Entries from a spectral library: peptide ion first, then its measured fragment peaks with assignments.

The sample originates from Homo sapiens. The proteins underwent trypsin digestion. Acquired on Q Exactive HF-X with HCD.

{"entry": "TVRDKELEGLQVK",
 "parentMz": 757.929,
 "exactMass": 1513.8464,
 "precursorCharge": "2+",
 "peak_list": [[110.072, 153], [114.185, 111], [117.906, 112], [125.964, 98], [126.640, 118], [127.084, 130], [128.905, 154], [129.102, 1000, "y1-H2O"], [130.087, 176, "y1-NH3"], [147.113, 425, "y1"], [156.633, 133], [159.076, 218], [175.118, 246], [187.070, 138], [222.211, 277], [230.147, 122], [242.185, 123], [246.181, 338, "y2"], [259.406, 127], [299.061, 110], [299.169, 213, "internal-GLQ"], [300.153, 116, "internal-LEG"], [331.197, 293], [352.968, 137], [353.168, 136], [472.258, 128, "b4"], [507.294, 90], [507.761, 111], [508.490, 104], [514.222, 96], [544.345, 226, "y5"], [557.317, 123], [571.321, 131, "b10++"], [579.821, 164, "y10++"], [626.217, 109], [627.626, 111], [635.341, 419, "b11++"], [684.870, 148, "b12++"], [694.331, 292], [729.379, 105, "b6"], [735.907, 132], [736.420, 101], [748.916, 176, "p-H2O++"], [749.425, 328, "p-NH3++"], [794.474, 165], [842.472, 123, "b7"], [971.519, 194, "b8"], [1036.068, 116], [1036.910, 104], [1037.403, 153], [1141.621, 134, "b10"], [1171.789, 94], [1269.684, 109, "b11"], [1408.565, 156], [1410.185, 122], [1410.759, 117], [1411.515, 102]]}
Assignment confidence: 0.99

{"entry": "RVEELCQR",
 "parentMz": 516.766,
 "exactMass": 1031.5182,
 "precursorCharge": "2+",
 "peak_list": [[72.081, 165, "immonium V"], [84.045, 155, "immonium E-H2O"], [84.081, 628], [86.097, 522, "immonium L/I"], [87.056, 162], [101.071, 199, "immonium Q"], [101.108, 90], [102.055, 374, "immonium E"], [110.071, 122], [112.087, 100, "immonium R-NH3"], [115.086, 99], [120.081, 137], [129.102, 1000], [129.113, 63, "a1"], [130.065, 64], [130.086, 440], [136.075, 88], [147.113, 844], [154.096, 89], [155.081, 124], [157.108, 101, "y1-H2O"], [158.092, 114, "y1-NH3"], [172.107, 136], [175.119, 616, "y1"], [182.091, 122], [200.102, 108], [221.750, 97], [227.114, 163], [234.143, 108], [240.133, 120], [244.091, 72], [244.139, 77], [258.143, 377], [274.185, 77], [276.154, 215], [337.151, 60], [340.196, 60], [347.165, 150], [373.170, 85], [389.247, 97], [390.197, 97], [411.192, 71], [418.205, 223], [428.257, 87], [480.285, 141], [486.279, 106], [500.261, 74], [505.231, 68], [507.279, 106], [507.770, 418], [508.252, 475, "p-NH3++"], [514.257, 70, "b4"], [529.304, 117], [563.786, 83], [592.266, 112], [614.393, 132], [627.346, 75, "b5"], [642.391, 235], [730.347, 67, "b6"], [756.435, 313], [857.464, 137], [876.413, 63, "y7"], [885.476, 212], [886.462, 128]]}
Assignment confidence: 0.98

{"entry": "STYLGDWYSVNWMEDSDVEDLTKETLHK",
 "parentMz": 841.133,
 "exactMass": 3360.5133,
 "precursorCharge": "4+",
 "peak_list": [[249.158, 270, "internal-YL-CO"], [261.088, 112, "internal-ME"], [266.160, 98, "y2-H2O"], [273.134, 250, "internal-NW-CO"], [277.154, 100, "internal-YL"], [284.168, 187, "y2"], [301.129, 156, "internal-NW"], [334.139, 624, "b3-H2O"], [352.148, 307, "b3"], [359.132, 154, "internal-GDW"], [376.114, 115, "internal-MED"], [444.935, 129], [449.199, 127, "internal-YLGD"], [465.232, 107, "b4"], [485.280, 130, "y8++"], [498.299, 116, "y4"], [626.291, 103], [626.886, 102], [627.534, 107], [635.279, 135], [656.857, 201, "y11++"], [699.407, 167], [714.370, 103, "y12++"], [755.441, 125, "y6"], [757.879, 343, "y13++"], [776.391, 108], [792.916, 169], [805.345, 204, "b7-H2O"], [807.367, 98], [815.399, 449, "y14++"], [823.352, 235, "b7"], [832.424, 98], [856.485, 153, "y7"], [870.901, 203, "y15-H2O++"], [871.413, 241, "y15-NH3++"], [879.918, 849, "y15++"], [936.927, 142, "y16-NH3++"], [945.445, 1000, "y16++"], [961.081, 140], [969.578, 143, "y8"], [1038.477, 410, "y17++"], [1084.587, 207, "y9"], [1086.984, 155, "y18-NH3++"], [1087.505, 120], [1095.506, 452, "y18++"], [1096.492, 187], [1137.023, 99], [1146.031, 134], [1180.524, 133], [1188.544, 177, "y20++"], [1190.046, 109], [1213.634, 201, "y10"], [1214.618, 123], [1286.591, 109], [1294.739, 124], [1312.689, 128, "y11"], [1409.472, 124], [1412.374, 116], [1514.708, 107], [1779.385, 162], [1779.910, 139], [2031.861, 155], [3172.009, 104], [3176.932, 112]]}
Assignment confidence: 0.99